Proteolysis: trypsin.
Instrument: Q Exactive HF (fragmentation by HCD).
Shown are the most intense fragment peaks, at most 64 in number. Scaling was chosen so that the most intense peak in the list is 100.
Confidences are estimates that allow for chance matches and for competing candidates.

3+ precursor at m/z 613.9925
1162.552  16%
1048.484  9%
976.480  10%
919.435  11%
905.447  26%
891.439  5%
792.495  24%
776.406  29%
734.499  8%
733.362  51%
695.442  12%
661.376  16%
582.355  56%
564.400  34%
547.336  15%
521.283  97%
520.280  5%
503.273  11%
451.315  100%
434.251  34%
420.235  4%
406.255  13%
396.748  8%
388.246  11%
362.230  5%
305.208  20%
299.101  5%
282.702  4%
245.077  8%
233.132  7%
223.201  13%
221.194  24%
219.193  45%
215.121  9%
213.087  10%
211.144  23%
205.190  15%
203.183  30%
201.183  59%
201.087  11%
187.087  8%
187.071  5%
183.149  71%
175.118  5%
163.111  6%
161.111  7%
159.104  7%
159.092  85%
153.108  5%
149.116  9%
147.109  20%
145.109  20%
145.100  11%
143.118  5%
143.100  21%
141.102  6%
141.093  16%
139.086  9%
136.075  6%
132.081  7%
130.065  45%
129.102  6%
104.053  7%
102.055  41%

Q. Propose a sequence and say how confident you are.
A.
* (+304.21)-TDPDWEPIMK(+304.21) (confident)

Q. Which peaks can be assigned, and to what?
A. immonium E (102.055); immonium M (104.053); immonium W (159.092); tag ion (305.208); y4^2 (396.748); b1 (406.255); y1 (451.315); b2-18 (503.273); b2 (521.283); y2 (582.355); y3 (695.442); b4 (733.362); y4 (792.495); a5 (891.439); b5 (919.435); b6 (1048.484)

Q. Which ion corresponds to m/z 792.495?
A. The ion at m/z 792.495 is y4, corresponding to the last 4 residues (PIMK), charge 1+.